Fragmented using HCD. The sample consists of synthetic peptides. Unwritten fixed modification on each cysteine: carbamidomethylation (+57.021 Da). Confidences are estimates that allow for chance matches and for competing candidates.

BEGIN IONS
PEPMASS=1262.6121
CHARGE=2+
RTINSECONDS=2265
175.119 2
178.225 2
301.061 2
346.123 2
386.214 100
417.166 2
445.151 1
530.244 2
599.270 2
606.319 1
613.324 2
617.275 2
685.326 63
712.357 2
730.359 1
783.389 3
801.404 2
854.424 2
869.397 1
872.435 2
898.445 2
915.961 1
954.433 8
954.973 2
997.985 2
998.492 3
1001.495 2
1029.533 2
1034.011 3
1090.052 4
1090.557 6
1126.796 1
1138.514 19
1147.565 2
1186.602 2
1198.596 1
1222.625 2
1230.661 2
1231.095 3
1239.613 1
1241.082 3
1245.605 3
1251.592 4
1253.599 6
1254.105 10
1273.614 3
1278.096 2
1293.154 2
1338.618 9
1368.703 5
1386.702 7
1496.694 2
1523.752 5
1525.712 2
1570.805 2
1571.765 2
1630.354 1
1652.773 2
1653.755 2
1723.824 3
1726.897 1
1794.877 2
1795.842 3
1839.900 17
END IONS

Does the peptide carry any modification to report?
No, nothing to report.

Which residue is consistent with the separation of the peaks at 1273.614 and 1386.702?
Gap of 113.088 observed, consistent with residue mass 113.084 for leucine or isoleucine (L/I).

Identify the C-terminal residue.
R, arginine.

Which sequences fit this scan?
1. TEDLASLAAEGKSLPSPGDPSDPGGR, near certain

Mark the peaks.
y1 175.119; b3 346.123; y4 386.214; b5 530.244; b6-18 599.270; b6 617.275; y7 685.326; b7-18 712.357; b7 730.359; b8-18 783.389; b8 801.404; b9-18 854.424; b9 872.435; y10 954.433; y21(2+) 997.985; y21(2+) isotope 998.492; b10 1001.495; y23(2+) 1090.052; y23(2+) isotope 1090.557; y12 1138.514; y24(2+) 1147.565; b12 1186.602; y13 1251.592; p-18(2+) 1253.599; p-17(2+) 1254.105; b13 1273.614; y14 1338.618; b14-18 1368.703; b14 1386.702; y16 1523.752; b16 1570.805; y17 1652.773; y18 1723.824; y19 1794.877; b19 1839.900

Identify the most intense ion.
m/z 386.214 = y4; the last 4 residues (PGGR), charge 1+.